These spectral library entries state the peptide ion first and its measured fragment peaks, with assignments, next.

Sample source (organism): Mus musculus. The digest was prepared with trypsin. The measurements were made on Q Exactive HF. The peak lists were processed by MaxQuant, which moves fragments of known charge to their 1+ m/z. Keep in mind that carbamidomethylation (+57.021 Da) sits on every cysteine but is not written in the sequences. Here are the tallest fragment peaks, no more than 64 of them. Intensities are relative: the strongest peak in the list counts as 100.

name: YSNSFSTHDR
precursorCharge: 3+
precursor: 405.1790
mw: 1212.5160
mass: [101.072,102.056,104.071,110.072,116.071,119.050,120.081,122.082,127.087,129.066,129.103,130.087,136.076,141.092,143.118,147.113,155.119,157.061,159.077,167.068,171.113,173.129,174.088,175.120,178.087,183.113,200.140,201.124,202.083,207.114,213.088,223.109,226.155,228.135,232.485,233.166,235.108,260.198,271.104,271.166,305.182,318.180,322.663,371.230,387.212,420.211,427.206,487.301,499.289,500.273,517.300,528.255,551.270,608.306,615.287,616.368,638.401,644.321,695.375,762.355,774.357,849.386,869.469,1107.569]
rel_int: [5,5,3,10,4,8,31,4,4,3,39,12,100,3,5,14,5,4,3,4,4,5,3,21,7,4,12,4,10,10,4,10,8,4,4,5,3,6,4,6,5,8,4,4,6,3,7,4,4,6,10,7,3,5,23,4,4,29,8,9,7,7,9,5]
annotation: [null,null,null,"imm. H",null,null,"imm. F",null,null,null,null,null,"imm. Y",null,null,null,null,null,null,null,null,null,null,"y1+",null,null,null,null,null,null,null,"a2+",null,null,null,null,null,null,null,null,null,null,null,null,null,null,"y3+",null,null,null,null,"y4+",null,null,"y5+",null,null,null,null,"y6+",null,"y7+",null,null]
Probability correct: 0.99

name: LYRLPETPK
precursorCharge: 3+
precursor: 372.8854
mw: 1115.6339
mass: [101.060,102.056,104.138,109.772,111.045,118.485,129.055,129.103,130.087,131.118,133.086,136.017,136.076,147.066,147.113,157.098,175.119,201.124,214.156,225.124,226.156,227.103,242.151,243.134,244.166,249.161,259.677,285.010,286.010,287.007,301.188,303.146,320.172,345.214,345.226,355.071,356.071,357.068,380.704,391.057,405.262,406.228,411.747,416.230,433.257,458.309,480.272,484.274,496.289,546.342,553.299,571.310,587.354,597.338,659.353,716.376,732.406,742.391,760.401,772.440,840.496,875.466,985.550,1003.560]
rel_int: [2,2,2,1,3,1,7,32,9,6,1,2,32,2,23,4,5,1,2,8,18,5,23,2,75,7,18,30,30,32,6,5,9,15,5,32,36,53,3,6,16,3,3,1,21,2,10,1,5,9,2,6,5,7,22,13,12,18,33,1,27,2,29,100]
annotation: [null,"imm. E",null,null,null,null,null,"y1-H2O+","y1-NH3+",null,null,null,"imm. Y",null,"y1+",null,null,null,null,null,"y2-H2O+","int. PE",null,null,"y2+","a2+",null,null,null,null,null,null,"int. YR","y3+",null,null,null,null,null,null,"a3+",null,"y7-H2O++","b3-NH3+","b3+",null,null,null,"int. RLPE","b4+","y5-H2O+","y5+",null,null,null,null,null,null,null,"b6+","y7+",null,"y8-H2O+","y8+"]
Probability correct: 0.99

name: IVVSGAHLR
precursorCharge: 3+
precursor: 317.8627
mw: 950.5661
mass: [101.071,102.055,104.168,105.066,110.072,112.087,114.092,115.087,116.071,120.081,129.102,130.086,132.102,147.113,154.097,157.108,158.093,159.113,175.119,181.061,185.103,185.165,186.091,187.108,190.097,204.134,213.159,216.098,230.170,231.113,231.135,231.545,232.980,233.165,235.108,239.162,239.648,245.128,272.172,287.151,288.203,295.151,297.162,308.682,312.177,314.193,320.680,322.187,370.214,410.190,415.208,425.262,435.271,461.261,516.205,536.294,553.320,587.294,622.341,623.325,640.352,659.277,663.269,739.421]
rel_int: [11,7,2,4,8,14,7,6,5,68,6,2,3,7,5,3,7,13,68,2,2,100,3,8,6,3,16,12,6,18,4,4,2,2,3,18,64,2,6,12,7,6,5,5,26,6,13,8,6,3,7,24,4,2,2,11,22,2,3,7,88,4,2,7]
annotation: [null,null,null,null,"imm. H","imm. R-NH3",null,null,null,null,null,null,null,null,null,"y1-H2O+","y1-NH3+","int. VS-CO","y1+",null,null,"a2+",null,"int. VS",null,null,"b2+","int. SGA",null,null,null,null,null,null,null,null,null,null,null,null,"y2+",null,null,null,null,null,"y6++","int. AHL","y7++",null,null,"y3+",null,null,null,"y5-NH3+","y5+",null,"y6-H2O+","y6-NH3+","y6+",null,null,"y7+"]
Probability correct: 0.99